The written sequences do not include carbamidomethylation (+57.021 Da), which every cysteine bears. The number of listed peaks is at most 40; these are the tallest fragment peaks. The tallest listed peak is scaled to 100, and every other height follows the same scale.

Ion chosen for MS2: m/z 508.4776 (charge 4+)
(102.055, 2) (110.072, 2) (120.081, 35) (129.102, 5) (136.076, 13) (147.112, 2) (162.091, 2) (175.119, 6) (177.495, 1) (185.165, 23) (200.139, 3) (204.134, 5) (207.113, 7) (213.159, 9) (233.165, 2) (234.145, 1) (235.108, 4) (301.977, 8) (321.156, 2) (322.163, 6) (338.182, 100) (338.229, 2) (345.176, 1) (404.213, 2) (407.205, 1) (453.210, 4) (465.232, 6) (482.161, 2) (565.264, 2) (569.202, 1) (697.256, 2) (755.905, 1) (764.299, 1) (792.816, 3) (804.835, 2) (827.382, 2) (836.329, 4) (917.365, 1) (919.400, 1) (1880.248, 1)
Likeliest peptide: VLFSGSDDGHVNM[+15.9949]HDAEGK
Match confidence: 90%
Competing matches: none in contention
Mods: oxidation on M13
Chemical formula: C84H127N25O32S
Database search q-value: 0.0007
Neutral mass: 2029.881 Da
Order taken from the database: V1-L2, S6-V11, N12-D15, A16-E17
Fragment annotation:
102.055	immonium E
110.072	immonium H
120.081	immonium F
129.102	y1-H2O
147.112	y1
185.165	a2
204.134	y2
213.159	b2
404.213	y4
764.299	y14 2+
792.816	y15 2+
836.329	y16 2+
917.365	y8

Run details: The sample was taken from Arabidopsis thaliana. Enzyme: trypsin. Acquired on Q Exactive HF with HCD.